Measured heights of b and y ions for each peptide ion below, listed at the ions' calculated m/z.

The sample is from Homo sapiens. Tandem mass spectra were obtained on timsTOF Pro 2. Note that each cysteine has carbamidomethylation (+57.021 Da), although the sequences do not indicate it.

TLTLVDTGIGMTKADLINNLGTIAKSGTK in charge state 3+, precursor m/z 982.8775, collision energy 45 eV
<248.160, 48> <y2+> / <316.187, 51> <b3+> / <392.214, 47> <y4+> / <429.271, 27> <b4+> / <488.295, 41> <y10++> / <528.339, 55> <b5+> / <591.346, 15> <y6+> / <602.338, 36> <y12++> /
<759.398, 50> <b15++> / <805.478, 53> <y8+> / <808.454, 65> <y16++> / <815.940, 38> <b16++> / <862.499, 77> <y9+> / <923.026, 100> <y18++> / <986.525, 49> <b19++> / <988.546, 24> <y19++> /
<1017.057, 23> <y20++> / <1073.599, 23> <y21++> / <1089.626, 51> <y11+> / <1102.109, 27> <y22++> / <1102.581, 27> <b11+> / <1152.633, 36> <y23++> / <1203.669, 13> <y12+> / <1210.147, 28> <y24++> /
<1259.681, 55> <y25++> / <1316.753, 31> <y13+> / <1366.747, 37> <y27++>

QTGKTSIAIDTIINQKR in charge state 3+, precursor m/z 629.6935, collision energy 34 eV
<415.230, 54> <b4+> / <431.272, 20> <y3+> / <436.769, 63> <y7++> / <494.283, 80> <y8++> / <545.315, 100> <y4+> / <558.798, 57> <b11++> / <586.343, 71> <y10++> / <658.399, 38> <y5+> /
<771.484, 31> <y6+> / <787.431, 42> <b8+> / <872.531, 20> <y7+> / <987.558, 40> <y8+> / <1015.542, 89> <b10+> / <1100.642, 15> <y9+> / <1171.679, 77> <y10+>

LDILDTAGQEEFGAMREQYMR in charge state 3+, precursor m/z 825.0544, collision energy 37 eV
<342.202, 11> <b3+> / <570.313, 58> <b5+> / <571.266, 21> <y9++> / <644.800, 11> <y10++> / <773.842, 24> <y12++> / <866.383, 100> <y14++> / <901.901, 60> <y15++> / <952.425, 93> <y16++> /
<1009.938, 58> <y17++> / <1013.466, 22> <y7+> / <1066.480, 12> <y18++> / <1123.022, 63> <y19++> / <1180.536, 40> <y20++>

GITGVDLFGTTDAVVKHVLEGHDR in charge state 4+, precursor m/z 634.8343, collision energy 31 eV
<272.160, 14> <b3+> / <307.138, 100> <y5++> / <363.680, 60> <y6++> / <428.250, 49> <b5+> / <481.744, 13> <y8++> / <484.226, 29> <y4+> / <545.791, 62> <y9++> / <595.325, 52> <y10++> /
<656.361, 14> <b7+> / <680.378, 44> <y12++> / <726.353, 30> <y6+> / <737.892, 45> <y13++> / <788.416, 31> <y14++> / <803.430, 34> <b8+> / <825.421, 27> <y7+> / <838.939, 30> <y15++> /
<867.450, 66> <y16++> / <940.984, 79> <y17++> / <962.480, 65> <y8+> / <997.526, 77> <y18++> / <1055.040, 18> <y19++> / <1055.563, 57> <b21++> / <1090.575, 47> <y9+> / <1189.644, 43> <y10+> /
<1288.712, 34> <y11+>

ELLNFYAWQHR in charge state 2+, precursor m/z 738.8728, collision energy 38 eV
<243.134, 45> <b2+> / <312.178, 48> <y2+> / <356.218, 20> <b3+> / <440.236, 55> <y3+> / <470.261, 19> <b4+> / <617.329, 10> <b5+> / <626.316, 68> <y4+> / <697.353, 100> <y5+> /
<780.393, 20> <b6+> / <860.416, 52> <y6+> / <1007.485, 87> <y7+> / <1121.528, 42> <y8+> / <1165.568, 20> <b9+> / <1234.612, 10> <y9+> / <1302.627, 9> <b10+>

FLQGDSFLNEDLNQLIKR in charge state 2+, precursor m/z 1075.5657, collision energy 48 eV
<303.214, 100> <y2+> / <416.298, 16> <y3+> / <446.240, 18> <b4+> / <529.382, 16> <y4+> / <561.267, 37> <b5+> / <657.441, 35> <y5+> / <884.568, 65> <y7+> / <999.595, 84> <y8+> /
<1022.494, 34> <b9+> / <1128.637, 35> <y9+> / <1151.537, 63> <b10+> / <1242.680, 34> <y10+> / <1266.564, 18> <b11+> / <1355.764, 16> <y11+> / <1502.833, 16> <y12+> / <1589.865, 16> <y13+>

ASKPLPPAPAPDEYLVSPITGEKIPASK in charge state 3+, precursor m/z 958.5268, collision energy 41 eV
<305.182, 48> <y3+> / <384.224, 35> <b4+> / <402.235, 27> <y4+> / <497.308, 49> <b5+> / <515.319, 27> <y5+> / <522.308, 24> <y10++> / <570.835, 100> <y11++> / <594.361, 12> <b6+> /
<614.351, 67> <y12++> / <663.885, 62> <y13++> / <691.414, 17> <b7+> / <720.427, 32> <y14++> / <762.451, 49> <b8+> / <772.456, 28> <y7+> / <823.943, 12> <b16++> / <829.478, 84> <y8+> /
<867.459, 13> <b17++> / <930.525, 12> <y9+> / <930.541, 44> <b10+> / <972.527, 15> <b19++> / <1140.662, 49> <y11+> / <1189.136, 29> <y23++> / <1227.694, 28> <y12+> / <1236.673, 74> <b24++> /
<1245.678, 30> <y24++> / <1294.205, 55> <y25++> / <1320.718, 15> <b26++> / <1326.763, 12> <y13+> / <1364.234, 13> <b27++> / <1434.726, 12> <b14+> / <1646.879, 28> <b16+>

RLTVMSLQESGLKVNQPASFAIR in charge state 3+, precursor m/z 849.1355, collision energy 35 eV
<470.309, 53> <b4+> / <506.309, 34> <y4+> / <551.804, 55> <y10++> / <593.341, 26> <y5+> / <615.851, 13> <y11++> / <658.356, 39> <b12++> / <672.393, 31> <y12++> / <722.403, 48> <b13++> /
<761.430, 42> <y7+> / <771.937, 26> <b14++> / <828.959, 100> <b15++> / <889.489, 44> <y8+> / <1003.532, 35> <y9+> / <1058.566, 53> <b9+> / <1102.600, 21> <y10+> / <1129.602, 60> <b21++> /
<1145.598, 61> <b10+> / <1202.620, 14> <b11+> / <1315.704, 13> <b12+> / <1343.779, 42> <y12+>

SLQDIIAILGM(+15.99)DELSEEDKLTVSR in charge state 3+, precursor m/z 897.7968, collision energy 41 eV
<262.151, 93> <y2+> / <361.219, 18> <y3+> / <444.209, 39> <b4+> / <462.267, 93> <y4+> / <557.293, 75> <b5+> / <575.351, 39> <y5+> / <582.299, 65> <y10++> / <670.377, 23> <b6+> /
<741.414, 100> <b7+> / <760.876, 68> <y13++> / <818.473, 56> <y7+> / <854.498, 18> <b8+> / <862.904, 47> <y15++> / <919.446, 49> <y16++> / <975.988, 40> <y17++> / <1011.507, 86> <y18++> /
<1024.604, 54> <b10+> / <1068.049, 68> <y19++> / <1124.591, 81> <y20++> / <1163.590, 40> <y10+> / <1182.104, 58> <y21++> / <1246.133, 46> <y22++> / <1276.674, 19> <y11+> / <1405.717, 23> <y12+> /
<1520.744, 68> <y13+>